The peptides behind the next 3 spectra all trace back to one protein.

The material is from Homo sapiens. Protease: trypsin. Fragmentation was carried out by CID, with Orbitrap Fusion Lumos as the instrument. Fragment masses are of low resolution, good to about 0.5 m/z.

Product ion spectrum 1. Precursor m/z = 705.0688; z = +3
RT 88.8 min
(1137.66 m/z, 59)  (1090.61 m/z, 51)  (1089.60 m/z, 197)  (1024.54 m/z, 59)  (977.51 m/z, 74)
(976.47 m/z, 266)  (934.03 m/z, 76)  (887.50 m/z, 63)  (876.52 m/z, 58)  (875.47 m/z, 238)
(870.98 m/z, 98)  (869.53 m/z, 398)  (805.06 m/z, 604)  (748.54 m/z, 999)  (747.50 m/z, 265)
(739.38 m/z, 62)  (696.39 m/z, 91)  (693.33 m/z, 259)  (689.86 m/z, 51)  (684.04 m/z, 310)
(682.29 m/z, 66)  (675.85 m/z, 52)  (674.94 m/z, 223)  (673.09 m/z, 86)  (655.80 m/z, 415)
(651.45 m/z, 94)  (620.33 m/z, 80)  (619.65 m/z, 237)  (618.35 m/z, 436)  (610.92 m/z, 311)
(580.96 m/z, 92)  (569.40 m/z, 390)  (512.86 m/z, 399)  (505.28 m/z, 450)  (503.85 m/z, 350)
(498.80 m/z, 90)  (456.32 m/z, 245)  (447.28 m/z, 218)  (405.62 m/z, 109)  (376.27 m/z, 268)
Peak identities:
376.27  y1+ +K(tmt)
505.28  y2+ +E
618.35  y3+ +L
747.50  y4+ +E
875.47  y5+ +Q
976.47  y6+ +T
1089.60  y7+ +L
682.29  b4+
405.62  b5++ +Q
456.32  b6++ +T
1024.54  b7+ +I
512.86  b7++
1137.66  b8+ +L
569.40  b8++
619.65  b9++ +T
684.04  b10++ +Q
748.54  b11++ +E
805.06  b12++ +L
869.53  b13++ +E
503.85  b7-H2O++
610.92  b9-H2O++
674.94  b10-H2O++
739.38  b11-H2O++
876.52  y5+ M+1
977.51  y6+ M+1
1090.61  y7+ M+1
Rank 1: (tmt)-DSLHQTILTQELEK(tmt) (secure)

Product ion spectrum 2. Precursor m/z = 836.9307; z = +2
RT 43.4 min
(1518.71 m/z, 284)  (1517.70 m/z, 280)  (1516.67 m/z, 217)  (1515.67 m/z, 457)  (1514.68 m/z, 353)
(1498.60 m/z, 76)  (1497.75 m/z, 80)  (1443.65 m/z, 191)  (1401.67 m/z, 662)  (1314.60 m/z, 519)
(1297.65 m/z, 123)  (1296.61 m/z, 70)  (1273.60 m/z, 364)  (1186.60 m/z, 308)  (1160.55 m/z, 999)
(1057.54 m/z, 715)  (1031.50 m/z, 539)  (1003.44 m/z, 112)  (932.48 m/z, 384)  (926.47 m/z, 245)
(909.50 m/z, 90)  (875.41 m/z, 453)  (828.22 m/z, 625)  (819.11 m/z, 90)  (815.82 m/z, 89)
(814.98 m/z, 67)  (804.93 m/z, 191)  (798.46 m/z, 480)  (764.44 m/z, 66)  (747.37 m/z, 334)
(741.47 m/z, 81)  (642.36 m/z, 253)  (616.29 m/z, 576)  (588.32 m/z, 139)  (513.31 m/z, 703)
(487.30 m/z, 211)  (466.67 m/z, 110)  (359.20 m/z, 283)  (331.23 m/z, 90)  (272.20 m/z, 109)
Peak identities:
272.20  y2+ +PR
513.31  y4+ +LQ
642.36  y5+ +E
741.47  y6+ +V
798.46  y7+ +G
926.47  y8+ +Q
1057.54  y9+ +M
1186.60  y10+ +E
1314.60  y11+ +Q
359.20  b1+ +(tmt)-E
487.30  b2+ +Q
616.29  b3+ +E
747.37  b4+ +M
875.41  b5+ +Q
932.48  b6+ +G
1031.50  b7+ +V
1160.55  b8+ +E
1273.60  b9+ +L
1401.67  b10+ +Q
909.50  y8-NH3+
1296.61  y11-H2O+
1297.65  y11-NH3+
331.23  a1+
588.32  a3+
1003.44  a7+
828.22  precursor-H2O++
Rank 1: (tmt)-EQEMQGVELQPR (secure)

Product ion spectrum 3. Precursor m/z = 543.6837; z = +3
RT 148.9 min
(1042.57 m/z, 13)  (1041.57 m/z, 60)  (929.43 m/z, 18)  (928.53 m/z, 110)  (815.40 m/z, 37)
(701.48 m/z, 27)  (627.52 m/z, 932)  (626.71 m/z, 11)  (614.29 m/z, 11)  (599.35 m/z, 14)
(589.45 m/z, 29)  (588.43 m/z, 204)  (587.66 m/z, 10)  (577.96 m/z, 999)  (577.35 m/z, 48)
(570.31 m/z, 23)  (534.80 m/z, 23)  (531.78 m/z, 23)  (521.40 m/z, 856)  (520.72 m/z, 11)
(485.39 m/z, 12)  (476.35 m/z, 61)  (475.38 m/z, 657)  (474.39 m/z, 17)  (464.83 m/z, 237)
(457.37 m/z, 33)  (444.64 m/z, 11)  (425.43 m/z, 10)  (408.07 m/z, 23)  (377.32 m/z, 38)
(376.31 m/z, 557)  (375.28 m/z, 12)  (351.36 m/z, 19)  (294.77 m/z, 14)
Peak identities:
376.31  y1+ +K(tmt)
475.38  y2+ +V
588.43  y3+ +L
701.48  y4+ +L
599.35  b3+ +(tmt)-QLQ
815.40  b5+ +SE
928.53  b6+ +L
464.83  b6++
1041.57  b7+ +L
521.40  b7++
577.96  b8++ +L
627.52  b9++ +V
457.37  y2-H2O+
377.32  y1+ M+1
476.35  y2+ M+1
589.45  y3+ M+1
929.43  b6+ M+1
1042.57  b7+ M+1
Rank 1: (tmt)-QLQSELLLVK(tmt) (secure)

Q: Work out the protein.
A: Pericentrin (PCNT, O95613).